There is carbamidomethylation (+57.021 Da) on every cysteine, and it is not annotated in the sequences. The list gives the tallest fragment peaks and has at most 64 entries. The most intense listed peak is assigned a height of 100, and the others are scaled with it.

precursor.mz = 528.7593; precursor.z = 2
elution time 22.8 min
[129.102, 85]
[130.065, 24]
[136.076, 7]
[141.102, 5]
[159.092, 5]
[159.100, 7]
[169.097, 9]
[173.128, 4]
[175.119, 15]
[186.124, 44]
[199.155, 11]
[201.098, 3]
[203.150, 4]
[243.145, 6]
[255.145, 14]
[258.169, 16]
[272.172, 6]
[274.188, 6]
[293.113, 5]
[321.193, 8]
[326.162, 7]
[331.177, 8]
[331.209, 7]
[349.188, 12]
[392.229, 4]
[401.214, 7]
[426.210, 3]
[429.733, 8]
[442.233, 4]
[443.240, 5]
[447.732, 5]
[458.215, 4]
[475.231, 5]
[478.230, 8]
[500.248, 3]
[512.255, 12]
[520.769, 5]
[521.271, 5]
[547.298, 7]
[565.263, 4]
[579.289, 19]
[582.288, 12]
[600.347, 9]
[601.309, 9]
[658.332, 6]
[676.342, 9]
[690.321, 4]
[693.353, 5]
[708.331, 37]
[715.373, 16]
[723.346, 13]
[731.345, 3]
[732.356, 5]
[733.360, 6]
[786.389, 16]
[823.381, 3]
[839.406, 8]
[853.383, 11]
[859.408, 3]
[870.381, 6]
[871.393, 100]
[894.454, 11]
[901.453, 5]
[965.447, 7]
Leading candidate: GKYESW(diox)VR [fairly confident, 90%]
PTMs: dioxidation on W6 | Explained intensity: 43% | Cleavages seen: 7 of 7 | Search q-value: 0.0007 | From protein: RagB/SusD domain protein (Fjoh_4558, A5FB66) | Residues: 212-219 | Protein's organism: Flavobacterium johnsoniae | Neutral mass: 1055.504 Da
Peak labels: {"y1": 175.12, "y2": 274.19, "y4": 579.29, "y5": 708.33, "y6": 871.39, "y7^2": 500.25, "b2": 186.12, "b3": 349.19, "b4": 478.23, "b5": 565.26, "y3-NH3": 475.23, "y5-H2O": 690.32, "y6-H2O": 853.38, "b2-NH3": 169.10, "b3-H2O": 331.18, "a3": 321.19, "int(YE)": 293.11, "Imm-Y": 136.08, "Imm-W": 159.09}

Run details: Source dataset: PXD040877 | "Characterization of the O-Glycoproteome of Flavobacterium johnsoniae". Biological source: Flavobacterium johnsoniae UW101. The sample: strain: UW101; extract: SDS-PAGE gel bands, trypsin digest. Proteolytic enzyme: trypsin. Source instrument: Orbitrap Fusion Lumos.